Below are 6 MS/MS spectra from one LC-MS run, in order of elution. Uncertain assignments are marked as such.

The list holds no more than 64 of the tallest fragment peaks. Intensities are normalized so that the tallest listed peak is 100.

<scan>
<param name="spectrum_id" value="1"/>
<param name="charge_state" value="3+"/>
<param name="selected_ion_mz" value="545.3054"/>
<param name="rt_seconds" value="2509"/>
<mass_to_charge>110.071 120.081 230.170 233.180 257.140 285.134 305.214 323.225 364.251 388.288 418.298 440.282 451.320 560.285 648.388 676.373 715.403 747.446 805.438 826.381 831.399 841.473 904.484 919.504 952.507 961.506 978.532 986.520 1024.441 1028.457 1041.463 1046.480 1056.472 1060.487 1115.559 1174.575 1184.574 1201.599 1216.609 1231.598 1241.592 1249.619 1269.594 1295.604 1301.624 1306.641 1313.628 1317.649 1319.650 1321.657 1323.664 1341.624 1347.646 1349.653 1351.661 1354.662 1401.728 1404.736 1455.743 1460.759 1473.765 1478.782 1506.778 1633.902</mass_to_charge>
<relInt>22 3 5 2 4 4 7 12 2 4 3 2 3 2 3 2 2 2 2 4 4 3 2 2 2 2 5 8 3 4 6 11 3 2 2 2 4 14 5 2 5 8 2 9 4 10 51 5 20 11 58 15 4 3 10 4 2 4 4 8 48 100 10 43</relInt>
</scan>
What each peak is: nothing assigned
Assignment: unidentified
Precursor neutral mass: 1632.894 Da

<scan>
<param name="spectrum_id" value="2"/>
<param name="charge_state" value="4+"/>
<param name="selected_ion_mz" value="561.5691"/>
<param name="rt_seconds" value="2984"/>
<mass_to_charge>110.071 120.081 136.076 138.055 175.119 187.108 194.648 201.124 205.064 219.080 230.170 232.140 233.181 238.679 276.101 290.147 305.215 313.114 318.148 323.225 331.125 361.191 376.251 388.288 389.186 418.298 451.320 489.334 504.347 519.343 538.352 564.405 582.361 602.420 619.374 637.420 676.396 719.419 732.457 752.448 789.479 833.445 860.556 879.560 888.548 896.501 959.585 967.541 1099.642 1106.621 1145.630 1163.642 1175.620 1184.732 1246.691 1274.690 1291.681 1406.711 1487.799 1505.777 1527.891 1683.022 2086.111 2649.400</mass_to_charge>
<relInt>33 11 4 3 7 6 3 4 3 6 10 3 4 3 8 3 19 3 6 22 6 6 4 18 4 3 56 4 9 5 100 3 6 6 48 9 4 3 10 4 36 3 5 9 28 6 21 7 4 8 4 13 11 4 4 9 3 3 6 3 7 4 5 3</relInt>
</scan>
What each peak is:
187.108,internal VS
205.064,internal M(ox)G
219.080,internal AM(ox)
276.101,internal AM(ox)G
305.215,whole tag
318.148,internal VAM(ox)
331.125,internal AGSD
389.186,internal AM(ox)GI
451.320,y1
504.347,b2
538.352,y2
619.374,b3
637.420,y3
732.457,b4
752.448,y4
789.479,b5
860.556,a6
888.548,b6
896.501,y6
959.585,b7
967.541,y7
1099.642,b9-CH4SO
1106.621,b8
1145.630,b9-H2O
1163.642,b9
Assignment: K(tmtpro)ADIGVAM(ox)GIAGSDVSK(tmtpro)
Conf.: 0.99
Mods: a TMTpro tag on K1, oxidation on M8 and a TMTpro tag on K17
Intensity explained: 63%
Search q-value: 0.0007
Precursor neutral mass: 2242.247 Da

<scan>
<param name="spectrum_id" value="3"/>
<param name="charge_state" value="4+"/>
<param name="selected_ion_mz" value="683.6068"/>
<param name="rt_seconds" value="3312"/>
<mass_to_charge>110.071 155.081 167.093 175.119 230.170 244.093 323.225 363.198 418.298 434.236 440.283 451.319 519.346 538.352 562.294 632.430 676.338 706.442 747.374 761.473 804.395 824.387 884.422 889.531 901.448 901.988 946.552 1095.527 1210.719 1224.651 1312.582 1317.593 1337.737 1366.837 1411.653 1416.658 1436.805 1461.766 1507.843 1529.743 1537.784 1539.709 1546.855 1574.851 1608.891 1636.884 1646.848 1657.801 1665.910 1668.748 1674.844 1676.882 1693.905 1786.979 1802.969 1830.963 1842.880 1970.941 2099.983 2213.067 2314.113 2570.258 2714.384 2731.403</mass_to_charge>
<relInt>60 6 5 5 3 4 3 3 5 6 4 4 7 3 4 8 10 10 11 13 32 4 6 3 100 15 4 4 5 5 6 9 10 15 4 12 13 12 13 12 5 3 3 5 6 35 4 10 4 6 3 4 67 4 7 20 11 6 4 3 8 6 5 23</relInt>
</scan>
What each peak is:
110.071,imm. H
155.081,internal PG
175.119,y1
363.198,y3
418.298,b1
434.236,y4
519.346,b2
562.294,y5
632.430,b3
676.338,y6
747.374,y7
761.473,b4
804.395,y8
884.422,y9-NH3
889.531,b5
901.448,y9
946.552,b6
1095.527,y11
1317.593,y13
1416.658,y14
1529.743,y15
1608.891,a12
1636.884,b12
1657.801,y16
1665.910,a13
1676.882,b13-NH3
1693.905,b13
1802.969,a14
1830.963,b14
1842.880,y18
1970.941,y19
2099.983,y20
2213.067,y21
2314.113,y22
2731.403,precursor
Assignment: (tmtpro)-LTLEQGQQLVAEGHPGANQASTR with a sodium ion in place of a proton (+21.982 Da); the site is not settled
Conf.: 0.90
Precursor neutral mass: 2730.398 Da

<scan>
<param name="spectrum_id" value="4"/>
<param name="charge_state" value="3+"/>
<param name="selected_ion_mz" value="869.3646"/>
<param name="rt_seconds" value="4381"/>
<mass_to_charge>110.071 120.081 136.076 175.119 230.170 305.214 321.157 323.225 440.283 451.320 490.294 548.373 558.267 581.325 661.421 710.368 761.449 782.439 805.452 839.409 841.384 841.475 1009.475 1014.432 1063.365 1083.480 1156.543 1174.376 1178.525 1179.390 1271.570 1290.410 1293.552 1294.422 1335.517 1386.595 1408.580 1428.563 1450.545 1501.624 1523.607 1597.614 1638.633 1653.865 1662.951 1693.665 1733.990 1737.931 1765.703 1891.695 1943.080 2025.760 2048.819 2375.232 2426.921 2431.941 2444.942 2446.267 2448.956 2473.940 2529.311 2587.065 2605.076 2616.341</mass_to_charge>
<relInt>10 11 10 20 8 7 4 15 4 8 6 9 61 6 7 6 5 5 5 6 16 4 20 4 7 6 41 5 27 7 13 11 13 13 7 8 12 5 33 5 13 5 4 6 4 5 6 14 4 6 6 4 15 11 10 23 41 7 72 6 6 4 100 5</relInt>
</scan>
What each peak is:
120.081,imm. F
136.076,imm. Y
175.119,y1
305.214,whole tag
321.157,y2-NH3
558.267,y4
581.325,b2
710.368,b3
839.409,b4
841.384,y7
1009.475,y9
1083.480,b6
1156.543,y10
1271.570,y11
1335.517,b8
1408.580,y12
1450.545,b9
1523.607,y13
1597.614,b10
1638.633,y14
1765.703,b12
2025.760,y17
2048.819,b15
Assignment: (tmtpro)-FEEEEDDDDFPAPADGYYR and a sodium ion in place of a proton (+21.982 Da), position not fixed by the fragments
Conf.: 0.90
Precursor neutral mass: 2605.072 Da

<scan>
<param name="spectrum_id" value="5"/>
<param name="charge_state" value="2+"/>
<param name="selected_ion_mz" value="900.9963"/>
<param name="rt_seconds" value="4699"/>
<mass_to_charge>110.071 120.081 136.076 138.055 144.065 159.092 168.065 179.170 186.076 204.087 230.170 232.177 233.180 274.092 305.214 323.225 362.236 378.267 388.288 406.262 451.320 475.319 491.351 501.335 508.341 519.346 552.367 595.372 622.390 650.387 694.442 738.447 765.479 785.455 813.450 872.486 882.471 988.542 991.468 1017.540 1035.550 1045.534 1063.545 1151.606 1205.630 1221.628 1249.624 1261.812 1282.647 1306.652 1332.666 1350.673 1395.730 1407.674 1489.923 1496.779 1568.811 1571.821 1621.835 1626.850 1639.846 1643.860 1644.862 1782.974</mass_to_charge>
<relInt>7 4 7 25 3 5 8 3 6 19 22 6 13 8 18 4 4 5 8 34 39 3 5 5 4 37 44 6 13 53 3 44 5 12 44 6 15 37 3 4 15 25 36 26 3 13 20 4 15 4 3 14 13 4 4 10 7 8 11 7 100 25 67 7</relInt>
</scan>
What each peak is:
136.076,imm. Y
159.092,imm. W
305.214,whole tag
378.267,a1
406.262,b1
451.320,y1
491.351,a2
501.335,b2-H2O
519.346,b2
552.367,y2
622.390,a3
650.387,b3
738.447,y3
785.455,a4
813.450,b4
882.471,b5-H2O
988.542,y5
1035.550,a6
1045.534,b6-H2O
1063.545,b6
1151.606,y6
1221.628,a7
1249.624,b7
1282.647,y7
1332.666,b8-H2O
1350.673,b8
1395.730,y8
Assignment: (tmtpro)-TLMYSYWTK(tmtpro)
Conf.: 0.99
Mods: a TMTpro tag on the N-terminus and a TMTpro tag on K9
Intensity explained: 58%
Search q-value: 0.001
Precursor neutral mass: 1799.978 Da
Specificity: one end was not made by the enzyme

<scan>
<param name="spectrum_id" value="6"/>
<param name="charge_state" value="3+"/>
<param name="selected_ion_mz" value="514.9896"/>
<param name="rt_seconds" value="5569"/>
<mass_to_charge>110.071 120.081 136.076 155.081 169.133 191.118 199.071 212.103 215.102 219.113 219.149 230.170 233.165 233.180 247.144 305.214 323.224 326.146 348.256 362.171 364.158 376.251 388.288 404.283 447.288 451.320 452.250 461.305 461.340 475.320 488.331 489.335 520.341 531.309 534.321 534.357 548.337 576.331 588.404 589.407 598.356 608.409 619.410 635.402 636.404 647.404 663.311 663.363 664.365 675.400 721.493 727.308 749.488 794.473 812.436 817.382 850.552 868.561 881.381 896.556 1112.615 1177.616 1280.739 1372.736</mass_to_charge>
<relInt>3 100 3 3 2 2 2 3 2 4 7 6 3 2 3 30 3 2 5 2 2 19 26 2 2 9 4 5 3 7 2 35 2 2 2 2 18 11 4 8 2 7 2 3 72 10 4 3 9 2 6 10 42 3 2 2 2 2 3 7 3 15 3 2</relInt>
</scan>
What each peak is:
120.081,imm. F
219.149,internal FV-CO
247.144,internal FV
305.214,whole tag
348.256,a1
376.251,b1
451.320,y1
461.340,a2
489.335,b2
531.309,y2-NH3
548.337,y2
608.409,a3
636.404,b3
647.404,y3
721.493,a4
749.488,b4
794.473,y4
868.561,a5
896.556,b5
Assignment: (tmtpro)-AIFLFVD(-h2o)K(tmtpro)
Conf.: 0.90
Mods: a TMTpro tag on the N-terminus, dehydration on D7 and a TMTpro tag on K8
Intensity explained: 67%
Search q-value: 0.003
Precursor neutral mass: 1541.947 Da

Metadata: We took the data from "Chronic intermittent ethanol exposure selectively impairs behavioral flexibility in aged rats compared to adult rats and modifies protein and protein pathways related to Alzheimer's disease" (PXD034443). organism=Rattus norvegicus. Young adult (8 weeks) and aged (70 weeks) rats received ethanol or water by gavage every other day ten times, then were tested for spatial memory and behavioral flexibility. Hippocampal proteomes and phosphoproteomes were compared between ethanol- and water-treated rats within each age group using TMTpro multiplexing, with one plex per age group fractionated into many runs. The peptides result from digestion with trypsin. MS used: Q Exactive HF.